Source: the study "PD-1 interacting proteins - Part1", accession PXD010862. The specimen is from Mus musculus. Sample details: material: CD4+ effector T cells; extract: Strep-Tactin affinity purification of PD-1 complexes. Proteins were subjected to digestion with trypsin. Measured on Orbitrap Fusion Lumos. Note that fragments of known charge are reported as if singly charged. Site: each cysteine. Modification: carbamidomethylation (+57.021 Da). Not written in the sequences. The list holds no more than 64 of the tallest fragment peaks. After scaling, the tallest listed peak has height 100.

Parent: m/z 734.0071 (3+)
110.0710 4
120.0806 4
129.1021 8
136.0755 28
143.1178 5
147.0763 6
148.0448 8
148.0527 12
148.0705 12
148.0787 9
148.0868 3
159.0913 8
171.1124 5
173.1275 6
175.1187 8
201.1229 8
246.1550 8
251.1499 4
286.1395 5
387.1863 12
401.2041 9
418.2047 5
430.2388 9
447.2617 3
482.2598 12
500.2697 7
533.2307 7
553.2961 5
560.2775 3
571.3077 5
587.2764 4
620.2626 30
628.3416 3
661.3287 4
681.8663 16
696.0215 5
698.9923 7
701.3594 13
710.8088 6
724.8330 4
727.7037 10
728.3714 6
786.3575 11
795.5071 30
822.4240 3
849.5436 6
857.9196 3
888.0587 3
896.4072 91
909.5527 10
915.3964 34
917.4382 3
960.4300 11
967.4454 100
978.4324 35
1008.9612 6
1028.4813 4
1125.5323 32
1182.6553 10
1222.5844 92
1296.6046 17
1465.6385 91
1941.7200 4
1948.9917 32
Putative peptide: SPWSNKYDPPLED(-18.01)GAMPSAR
ID confidence: 30%
Precursor neutral mass: 2198.999 Da
Labelled peaks:
- imm Y, 136.0755
- imm W, 159.0913
- y1, 175.1187
- y2, 246.1550
- y4, 430.2388
- y8, 786.3575
- y9, 915.3964
- b8, 978.4324
- y10, 1028.4813
- y11, 1125.5323
- y12, 1222.5844